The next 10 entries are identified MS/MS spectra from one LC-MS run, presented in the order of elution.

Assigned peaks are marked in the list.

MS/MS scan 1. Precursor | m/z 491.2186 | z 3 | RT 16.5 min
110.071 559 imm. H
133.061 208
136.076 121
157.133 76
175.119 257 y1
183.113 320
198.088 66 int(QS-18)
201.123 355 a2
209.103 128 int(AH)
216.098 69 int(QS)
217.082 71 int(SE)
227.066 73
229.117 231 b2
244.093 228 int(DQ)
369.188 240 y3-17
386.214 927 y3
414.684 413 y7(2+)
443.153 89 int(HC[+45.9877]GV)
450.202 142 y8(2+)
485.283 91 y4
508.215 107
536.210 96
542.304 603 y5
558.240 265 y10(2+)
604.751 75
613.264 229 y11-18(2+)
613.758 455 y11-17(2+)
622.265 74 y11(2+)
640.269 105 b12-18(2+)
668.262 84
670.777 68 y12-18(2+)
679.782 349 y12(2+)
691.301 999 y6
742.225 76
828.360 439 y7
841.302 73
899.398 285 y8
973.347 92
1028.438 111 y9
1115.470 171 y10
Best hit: LDQSEAHC[+45.9877]GVPNR, probability 0.90
Taxon: Drosophila melanogaster; Neutral mass: 1470.634 Da

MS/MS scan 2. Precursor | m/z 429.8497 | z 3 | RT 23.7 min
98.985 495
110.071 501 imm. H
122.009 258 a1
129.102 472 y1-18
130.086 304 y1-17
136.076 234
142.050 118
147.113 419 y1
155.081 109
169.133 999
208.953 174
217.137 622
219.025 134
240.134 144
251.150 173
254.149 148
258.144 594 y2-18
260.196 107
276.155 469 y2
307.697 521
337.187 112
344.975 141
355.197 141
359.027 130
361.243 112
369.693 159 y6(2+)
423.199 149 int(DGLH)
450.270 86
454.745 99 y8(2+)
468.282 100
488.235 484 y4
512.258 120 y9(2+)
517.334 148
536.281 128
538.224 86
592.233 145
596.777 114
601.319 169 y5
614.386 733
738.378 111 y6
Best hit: C[+45.9877]DDGLHLPDEK, probability 0.90
Taxon: Drosophila melanogaster; Neutral mass: 1286.527 Da

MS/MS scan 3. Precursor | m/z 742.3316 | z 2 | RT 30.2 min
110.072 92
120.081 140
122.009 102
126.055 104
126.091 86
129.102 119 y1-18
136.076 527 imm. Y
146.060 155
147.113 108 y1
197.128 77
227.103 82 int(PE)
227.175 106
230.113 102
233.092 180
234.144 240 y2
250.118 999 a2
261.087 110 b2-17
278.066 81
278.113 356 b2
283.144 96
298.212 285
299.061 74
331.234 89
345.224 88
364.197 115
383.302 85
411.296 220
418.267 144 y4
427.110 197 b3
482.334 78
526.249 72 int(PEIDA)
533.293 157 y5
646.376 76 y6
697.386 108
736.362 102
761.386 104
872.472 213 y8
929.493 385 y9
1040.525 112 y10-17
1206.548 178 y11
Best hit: NYC[+45.9877]QGPEIDAISK, probability 0.90
Neutral mass: 1482.649 Da

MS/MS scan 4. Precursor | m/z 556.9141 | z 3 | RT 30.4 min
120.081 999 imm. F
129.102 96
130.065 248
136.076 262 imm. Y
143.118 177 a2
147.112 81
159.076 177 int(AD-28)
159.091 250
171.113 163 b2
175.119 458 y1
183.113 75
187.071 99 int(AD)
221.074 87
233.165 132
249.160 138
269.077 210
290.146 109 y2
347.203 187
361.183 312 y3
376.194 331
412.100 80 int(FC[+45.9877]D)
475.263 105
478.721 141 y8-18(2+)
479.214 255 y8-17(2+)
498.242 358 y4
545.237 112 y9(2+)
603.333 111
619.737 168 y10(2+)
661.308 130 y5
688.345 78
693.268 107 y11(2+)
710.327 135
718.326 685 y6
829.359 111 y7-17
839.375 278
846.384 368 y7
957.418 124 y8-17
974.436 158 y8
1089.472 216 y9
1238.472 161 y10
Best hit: LGIFC[+45.9877]DQQGYHADR, probability 0.90
Taxon: Drosophila melanogaster; Neutral mass: 1667.720 Da

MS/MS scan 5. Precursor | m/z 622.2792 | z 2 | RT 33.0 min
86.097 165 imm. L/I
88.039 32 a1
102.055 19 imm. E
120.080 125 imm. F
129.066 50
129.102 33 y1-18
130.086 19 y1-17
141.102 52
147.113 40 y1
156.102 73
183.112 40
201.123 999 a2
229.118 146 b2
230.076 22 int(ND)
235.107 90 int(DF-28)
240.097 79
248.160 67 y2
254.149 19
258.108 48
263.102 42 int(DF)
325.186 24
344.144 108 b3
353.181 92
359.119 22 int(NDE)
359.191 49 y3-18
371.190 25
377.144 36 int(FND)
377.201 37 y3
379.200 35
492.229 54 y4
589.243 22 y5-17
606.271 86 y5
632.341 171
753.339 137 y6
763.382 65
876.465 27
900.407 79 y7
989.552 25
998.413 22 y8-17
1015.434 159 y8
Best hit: DIDFFNDETK, probability 0.99
Modified residues: none; Molecular formula: C55H78N12O21; Matched intensity: 76%; Taxon: Drosophila melanogaster; Neutral mass: 1242.544 Da

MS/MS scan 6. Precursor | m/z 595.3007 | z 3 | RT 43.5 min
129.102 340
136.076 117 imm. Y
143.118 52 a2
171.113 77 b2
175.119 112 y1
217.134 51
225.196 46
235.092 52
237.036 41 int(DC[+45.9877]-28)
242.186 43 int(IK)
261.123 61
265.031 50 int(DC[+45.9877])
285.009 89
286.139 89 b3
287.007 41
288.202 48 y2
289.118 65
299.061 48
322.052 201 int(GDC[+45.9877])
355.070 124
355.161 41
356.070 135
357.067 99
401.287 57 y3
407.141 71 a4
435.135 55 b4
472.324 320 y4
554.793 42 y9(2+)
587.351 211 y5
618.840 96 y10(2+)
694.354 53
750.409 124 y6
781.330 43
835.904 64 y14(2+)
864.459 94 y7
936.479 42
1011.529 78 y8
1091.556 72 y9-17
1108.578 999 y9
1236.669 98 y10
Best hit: LGDC[+45.9877]IKPFNYDALIR, probability 0.90
Taxon: Drosophila melanogaster; Neutral mass: 1782.880 Da

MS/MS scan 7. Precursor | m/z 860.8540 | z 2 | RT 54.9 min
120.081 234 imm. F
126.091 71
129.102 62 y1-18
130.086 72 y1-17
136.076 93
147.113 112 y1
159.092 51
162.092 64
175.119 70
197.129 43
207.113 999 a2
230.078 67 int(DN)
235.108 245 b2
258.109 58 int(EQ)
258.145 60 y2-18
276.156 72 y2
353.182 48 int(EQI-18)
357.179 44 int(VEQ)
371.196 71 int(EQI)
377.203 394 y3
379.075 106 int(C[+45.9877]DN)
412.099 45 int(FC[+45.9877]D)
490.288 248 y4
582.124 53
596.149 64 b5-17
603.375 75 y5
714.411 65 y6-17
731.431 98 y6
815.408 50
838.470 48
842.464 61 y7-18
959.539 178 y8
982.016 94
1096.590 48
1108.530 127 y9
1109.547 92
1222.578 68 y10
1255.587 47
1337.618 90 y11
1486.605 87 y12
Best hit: SFC[+45.9877]DNC[+45.9877]VEQIITEK, probability 0.90
Neutral mass: 1719.693 Da

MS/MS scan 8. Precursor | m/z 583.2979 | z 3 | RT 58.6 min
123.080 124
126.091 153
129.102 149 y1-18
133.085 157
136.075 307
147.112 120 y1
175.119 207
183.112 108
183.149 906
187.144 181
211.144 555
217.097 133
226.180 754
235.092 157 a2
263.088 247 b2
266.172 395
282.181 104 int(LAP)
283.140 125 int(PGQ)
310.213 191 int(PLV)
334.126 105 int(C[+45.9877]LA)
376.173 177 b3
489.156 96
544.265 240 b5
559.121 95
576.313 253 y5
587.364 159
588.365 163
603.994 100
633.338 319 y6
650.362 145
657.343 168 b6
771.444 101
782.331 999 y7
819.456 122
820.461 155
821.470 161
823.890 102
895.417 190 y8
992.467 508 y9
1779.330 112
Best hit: LC[+45.9877]LAPLVPIC[+45.9877]GPGQFK, probability 0.90
Taxon: Drosophila melanogaster; Neutral mass: 1746.872 Da

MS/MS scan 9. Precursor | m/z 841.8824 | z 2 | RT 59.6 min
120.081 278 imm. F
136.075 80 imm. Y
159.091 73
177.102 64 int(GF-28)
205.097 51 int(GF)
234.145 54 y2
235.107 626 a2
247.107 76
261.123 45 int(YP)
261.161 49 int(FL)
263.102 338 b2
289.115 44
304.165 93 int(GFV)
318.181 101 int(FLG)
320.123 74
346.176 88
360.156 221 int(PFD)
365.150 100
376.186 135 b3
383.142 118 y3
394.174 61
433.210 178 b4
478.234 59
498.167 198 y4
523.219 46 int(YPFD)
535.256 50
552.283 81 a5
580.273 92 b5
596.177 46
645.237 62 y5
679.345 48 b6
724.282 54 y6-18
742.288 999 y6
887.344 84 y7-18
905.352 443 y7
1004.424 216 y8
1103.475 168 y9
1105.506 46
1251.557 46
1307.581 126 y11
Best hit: DFLGFVVYPFDC[+45.9877]SK, probability 0.90
Taxon: Drosophila melanogaster; Neutral mass: 1681.750 Da

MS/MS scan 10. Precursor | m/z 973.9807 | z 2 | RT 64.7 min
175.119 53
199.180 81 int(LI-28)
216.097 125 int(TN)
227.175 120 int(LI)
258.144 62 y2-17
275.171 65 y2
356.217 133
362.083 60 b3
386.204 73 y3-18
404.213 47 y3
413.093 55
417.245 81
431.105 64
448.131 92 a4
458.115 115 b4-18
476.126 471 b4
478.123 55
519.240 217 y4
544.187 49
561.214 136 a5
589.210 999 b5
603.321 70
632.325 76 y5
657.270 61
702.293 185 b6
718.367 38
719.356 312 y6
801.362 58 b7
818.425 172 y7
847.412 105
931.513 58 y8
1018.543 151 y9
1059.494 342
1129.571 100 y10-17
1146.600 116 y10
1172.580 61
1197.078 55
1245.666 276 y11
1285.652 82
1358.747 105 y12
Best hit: [-17.0265]-QC[+45.9877]TNLIVQSIVSIDEQK, probability 0.90
Taxon: Drosophila melanogaster; Neutral mass: 1945.947 Da

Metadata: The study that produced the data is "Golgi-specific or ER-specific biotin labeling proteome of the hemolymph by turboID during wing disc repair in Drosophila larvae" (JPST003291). The material is from Drosophila melanogaster. Larval hemolymph was collected; biotinylated proteins were captured on NeutrAvidin beads, trypsin-digested and desalted on SDB tips. Peptides ran on EASY-nLC 1200 with a C18 nano column and Q Exactive in data-dependent mode, with label-free quantification. Sample details: material: larval hemolymph; genotype: fat body Mgat2-V5-TurboID (Golgi-targeted); treatment: wing disc ablation. Peptides were produced with trypsin as the protease. The peptide ions were fragmented by HCD; the mass spectrometer was Q Exactive.